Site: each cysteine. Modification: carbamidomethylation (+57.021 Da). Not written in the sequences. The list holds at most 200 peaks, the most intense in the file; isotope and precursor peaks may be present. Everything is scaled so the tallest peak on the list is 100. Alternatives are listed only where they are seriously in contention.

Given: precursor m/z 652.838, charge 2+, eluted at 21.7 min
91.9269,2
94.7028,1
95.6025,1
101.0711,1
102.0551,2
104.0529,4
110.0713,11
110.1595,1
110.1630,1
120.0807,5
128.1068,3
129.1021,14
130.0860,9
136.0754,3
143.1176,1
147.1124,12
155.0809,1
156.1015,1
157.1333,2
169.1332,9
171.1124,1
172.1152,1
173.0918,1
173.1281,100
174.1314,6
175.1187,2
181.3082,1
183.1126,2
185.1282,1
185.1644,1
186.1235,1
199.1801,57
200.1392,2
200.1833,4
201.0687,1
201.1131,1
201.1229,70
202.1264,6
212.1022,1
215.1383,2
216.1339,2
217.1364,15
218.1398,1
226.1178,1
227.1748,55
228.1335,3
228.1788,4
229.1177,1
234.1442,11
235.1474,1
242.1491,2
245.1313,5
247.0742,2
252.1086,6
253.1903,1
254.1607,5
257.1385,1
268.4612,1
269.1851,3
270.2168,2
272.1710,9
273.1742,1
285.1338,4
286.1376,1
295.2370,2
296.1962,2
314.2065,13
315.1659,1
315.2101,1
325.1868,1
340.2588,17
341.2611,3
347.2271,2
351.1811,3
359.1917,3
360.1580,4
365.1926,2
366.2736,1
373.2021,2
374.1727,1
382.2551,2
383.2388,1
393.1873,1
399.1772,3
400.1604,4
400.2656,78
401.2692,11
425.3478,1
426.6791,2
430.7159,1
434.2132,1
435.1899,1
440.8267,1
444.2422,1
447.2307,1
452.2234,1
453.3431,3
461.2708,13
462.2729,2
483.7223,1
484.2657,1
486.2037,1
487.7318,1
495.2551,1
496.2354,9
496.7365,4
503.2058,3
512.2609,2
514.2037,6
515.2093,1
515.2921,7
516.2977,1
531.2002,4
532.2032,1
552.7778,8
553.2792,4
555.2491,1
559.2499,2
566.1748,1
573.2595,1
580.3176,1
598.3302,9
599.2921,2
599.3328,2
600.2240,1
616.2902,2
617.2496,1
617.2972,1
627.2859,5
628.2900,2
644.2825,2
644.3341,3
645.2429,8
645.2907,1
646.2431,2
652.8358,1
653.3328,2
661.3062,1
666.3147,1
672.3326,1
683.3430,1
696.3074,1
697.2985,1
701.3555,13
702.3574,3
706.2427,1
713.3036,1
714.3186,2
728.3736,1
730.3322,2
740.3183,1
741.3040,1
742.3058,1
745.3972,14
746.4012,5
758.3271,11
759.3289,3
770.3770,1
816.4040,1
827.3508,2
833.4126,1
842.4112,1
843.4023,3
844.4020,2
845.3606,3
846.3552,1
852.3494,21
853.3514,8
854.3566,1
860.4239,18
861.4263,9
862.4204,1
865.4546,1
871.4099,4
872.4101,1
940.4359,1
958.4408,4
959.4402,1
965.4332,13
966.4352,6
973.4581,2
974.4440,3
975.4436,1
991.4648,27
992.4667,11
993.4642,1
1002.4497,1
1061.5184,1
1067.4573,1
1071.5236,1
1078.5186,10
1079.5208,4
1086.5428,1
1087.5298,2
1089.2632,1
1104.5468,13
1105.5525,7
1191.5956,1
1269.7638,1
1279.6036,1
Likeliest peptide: SLIMDFHNLSK 99%
Formula: C58H93N15O17S | Backbone bonds with an ion: 9 of 10 | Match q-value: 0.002 | Neutral mass: 1303.661 Da
Annotation: 104.0529 (Imm-M), 110.0713 (Imm-H), 120.0807 (Imm-F), 129.1021 (y1-H2O), 130.0860 (y1-NH3), 147.1124 (y1), 173.1281 (a2), 174.1314 (a2 isotope), 183.1126 (b2-H2O), 199.1801 (int(LI-CO)), 200.1392 (int(NL-CO)), 200.1833 (int(LI-CO) isotope), 201.1229 (b2), 202.1264 (b2 isotope), 216.1339 (y2-H2O), 217.1364 (int(IM-CO)), 218.1398 (int(IM-CO) isotope), 227.1748 (int(LI)), 228.1335 (int(NL)), 228.1788 (int(LI) isotope), 234.1442 (y2), 235.1474 (y2 isotope), 245.1313 (int(IM)), 247.0742 (int(MD)), 252.1086 (int(HN)), 257.1385 (int(FH-CO)), 285.1338 (int(FH)), 286.1376 (int(FH) isotope), 296.1962 (b3-H2O), 314.2065 (b3), 315.1659 (int(NLS)), 315.2101 (b3 isotope), 347.2271 (y3), 360.1580 (int(IMD)), 365.1926 (int(HNL)), 373.2021 (y6++), 399.1772 (int(FHN)), 400.1604 (int(DFH)), 430.7159 (y7++), 444.2422 (y4-NH3), 452.2234 (int(HNLS)), 461.2708 (y4), 462.2729 (y4 isotope), 496.2354 (y8++), 496.7365 (y8++ isotope), 512.2609 (int(FHNL)), 514.2037 (int(DFHN)), 515.2093 (int(DFHN) isotope), 531.2002 (int(MDFH)), 532.2032 (int(MDFH) isotope), 552.7778 (y9++), 553.2792 (y9++ isotope), 580.3176 (y5-H2O), 598.3302 (y5), 599.3328 (y5 isotope), 652.8358 (parent++), 728.3736 (y6-NH3), 745.3972 (y6), 746.4012 (y6 isotope), 842.4112 (y7-H2O), 843.4023 (y7-NH3), 844.4020 (y7-NH3 isotope), 860.4239 (y7), 861.4263 (y7 isotope), 940.4359 (b8-H2O), 958.4408 (b8), 959.4402 (b8 isotope), 973.4581 (y8-H2O), 974.4440 (y8-NH3), 975.4436 (y8-NH3 isotope), 991.4648 (y8), 992.4667 (y8 isotope), 993.4642 (y8 2nd isotope), 1071.5236 (b9), 1086.5428 (y9-H2O), 1087.5298 (y9-NH3), 1104.5468 (y9), 1105.5525 (y9 isotope)

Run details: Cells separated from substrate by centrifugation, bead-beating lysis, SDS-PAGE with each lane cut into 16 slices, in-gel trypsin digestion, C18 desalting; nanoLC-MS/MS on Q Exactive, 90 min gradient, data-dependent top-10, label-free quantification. Experimental condition: organism: SEM1b microbial consortium (Ruminiclostridium thermocellum, Coprothermobacter proteolyticus, Methanothermobacter thermautotrophicus and others); material: cells from culture; medium: spruce cellulose medium; time: 18 h. Proteins were proteolysed with trypsin. Tandem mass spectra were obtained on Q Exactive by means of HCD fragmentation.